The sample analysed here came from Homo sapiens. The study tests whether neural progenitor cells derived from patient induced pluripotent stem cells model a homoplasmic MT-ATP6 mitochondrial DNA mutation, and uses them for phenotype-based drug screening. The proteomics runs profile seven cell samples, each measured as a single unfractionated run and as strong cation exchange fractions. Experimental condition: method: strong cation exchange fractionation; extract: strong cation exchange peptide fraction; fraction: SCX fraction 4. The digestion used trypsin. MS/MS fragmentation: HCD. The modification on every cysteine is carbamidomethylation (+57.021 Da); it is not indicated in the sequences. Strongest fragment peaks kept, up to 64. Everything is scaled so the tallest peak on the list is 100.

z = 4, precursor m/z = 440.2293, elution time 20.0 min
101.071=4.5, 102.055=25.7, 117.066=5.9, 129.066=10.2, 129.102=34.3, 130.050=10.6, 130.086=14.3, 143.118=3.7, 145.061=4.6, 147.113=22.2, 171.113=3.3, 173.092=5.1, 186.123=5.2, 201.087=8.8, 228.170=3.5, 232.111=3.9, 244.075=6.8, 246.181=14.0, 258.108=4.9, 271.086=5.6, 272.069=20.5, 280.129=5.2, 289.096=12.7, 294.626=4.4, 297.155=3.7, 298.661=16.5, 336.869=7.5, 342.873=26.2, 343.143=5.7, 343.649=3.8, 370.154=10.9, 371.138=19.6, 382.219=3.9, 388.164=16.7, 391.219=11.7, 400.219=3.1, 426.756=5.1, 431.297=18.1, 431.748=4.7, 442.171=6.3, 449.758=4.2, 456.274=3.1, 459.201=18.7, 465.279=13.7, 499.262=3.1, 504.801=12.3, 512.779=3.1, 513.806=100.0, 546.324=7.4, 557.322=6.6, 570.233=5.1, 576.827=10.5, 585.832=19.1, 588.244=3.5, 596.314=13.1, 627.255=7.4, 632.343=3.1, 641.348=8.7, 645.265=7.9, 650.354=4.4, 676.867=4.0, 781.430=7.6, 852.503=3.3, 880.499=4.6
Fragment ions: y9++ at 513.806 | y1-H2O+ at 129.102 | y9+++ at 342.873 | imm(E) at 102.055 | y1+ at 147.113 | b2-NH3+ at 272.069 | b3-NH3+ at 371.138 | y11++ at 585.832 | b4+ at 459.201 | y4+ at 431.297 | b3+ at 388.164 | y1-NH3+ at 130.086 | y2+ at 246.181 | y8++ at 465.279 | PQRVN(deam) internal at 596.314 | b2+ at 289.096 | b3-H2O+ at 370.154 | y11-H2O++ at 576.827 | AE internal at 201.087 | y12-H2O++ at 641.348 | b6+ at 645.265 | y5+ at 546.324 | b6-H2O+ at 627.255 | y10++ at 557.322 | b4-NH3+ at 442.171 | GS-CO internal at 117.066 | b2-H2O+ at 271.086 | GK internal at 186.123 | b5-H2O+ at 570.233 | AE-CO internal at 173.092 | AEG internal at 258.108 | GS internal at 145.061 | a1+ at 101.071 | y12++ at 650.354 | y13-H2O++ at 676.867 | PQR internal at 382.219 | VA-CO internal at 143.118 | b5+ at 588.244 | y2-H2O+ at 228.170 | VA internal at 171.113 | QRVN(deam) internal at 499.262 | VN(deam)GK internal at 400.219
Best hit: QCVAEGSPQRVN(deam)GKVK, almost certain
Modifications: deamidation on N12
Calculated monoisotopic mass: 1756.8890 Da
Mass error: -0.5 ppm
Intensity explained: 79%
Protein match: Nidogen-1 (NID1, P14543)
Position in protein: 424-439